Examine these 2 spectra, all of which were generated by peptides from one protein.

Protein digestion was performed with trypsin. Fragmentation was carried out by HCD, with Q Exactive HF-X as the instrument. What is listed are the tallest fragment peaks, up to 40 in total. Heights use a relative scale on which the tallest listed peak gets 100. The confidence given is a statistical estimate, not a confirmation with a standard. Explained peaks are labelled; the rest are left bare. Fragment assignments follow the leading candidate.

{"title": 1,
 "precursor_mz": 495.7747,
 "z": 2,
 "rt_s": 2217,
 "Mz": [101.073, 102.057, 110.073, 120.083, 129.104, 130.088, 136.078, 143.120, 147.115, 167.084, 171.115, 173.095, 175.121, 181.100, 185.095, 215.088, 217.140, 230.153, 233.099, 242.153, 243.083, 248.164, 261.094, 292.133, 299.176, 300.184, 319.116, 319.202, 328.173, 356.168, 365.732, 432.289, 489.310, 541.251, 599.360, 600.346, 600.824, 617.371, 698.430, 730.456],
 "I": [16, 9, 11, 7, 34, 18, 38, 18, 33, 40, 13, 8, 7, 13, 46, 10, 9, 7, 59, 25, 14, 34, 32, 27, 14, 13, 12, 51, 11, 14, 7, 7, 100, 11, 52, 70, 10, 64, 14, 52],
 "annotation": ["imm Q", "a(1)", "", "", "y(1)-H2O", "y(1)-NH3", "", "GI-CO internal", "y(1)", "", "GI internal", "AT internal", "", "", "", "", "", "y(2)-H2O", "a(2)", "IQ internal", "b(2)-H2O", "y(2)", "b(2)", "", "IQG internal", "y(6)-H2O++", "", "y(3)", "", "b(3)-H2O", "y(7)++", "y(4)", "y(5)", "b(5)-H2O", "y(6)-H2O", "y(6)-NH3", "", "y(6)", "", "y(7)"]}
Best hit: EMIQGIATK
Confidence in the match: firm

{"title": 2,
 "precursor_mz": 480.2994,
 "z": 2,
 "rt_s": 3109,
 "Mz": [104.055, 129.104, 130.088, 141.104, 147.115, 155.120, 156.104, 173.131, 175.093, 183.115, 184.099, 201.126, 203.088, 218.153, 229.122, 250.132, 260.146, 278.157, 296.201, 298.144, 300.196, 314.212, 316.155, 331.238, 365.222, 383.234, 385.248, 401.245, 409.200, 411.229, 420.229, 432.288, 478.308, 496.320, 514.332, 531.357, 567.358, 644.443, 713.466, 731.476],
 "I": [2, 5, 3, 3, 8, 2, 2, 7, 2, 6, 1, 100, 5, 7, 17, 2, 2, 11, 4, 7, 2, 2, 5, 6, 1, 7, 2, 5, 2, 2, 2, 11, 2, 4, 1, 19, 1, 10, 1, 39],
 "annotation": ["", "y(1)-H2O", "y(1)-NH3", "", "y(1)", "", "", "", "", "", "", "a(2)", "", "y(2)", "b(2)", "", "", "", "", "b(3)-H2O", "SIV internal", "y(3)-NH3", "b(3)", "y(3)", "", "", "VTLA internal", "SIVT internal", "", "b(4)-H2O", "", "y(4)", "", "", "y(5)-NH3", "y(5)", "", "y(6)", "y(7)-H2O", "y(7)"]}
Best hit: DLSIVTLAK
Confidence in the match: firm

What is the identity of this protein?
Peptidase T (pepT, A0A2R8A0R2, Carnobacterium divergens).

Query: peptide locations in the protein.
EMIQGIATK (295-303), DLSIVTLAK (331-339).

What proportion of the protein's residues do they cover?
Out of 408 residues, 18; that is 4%.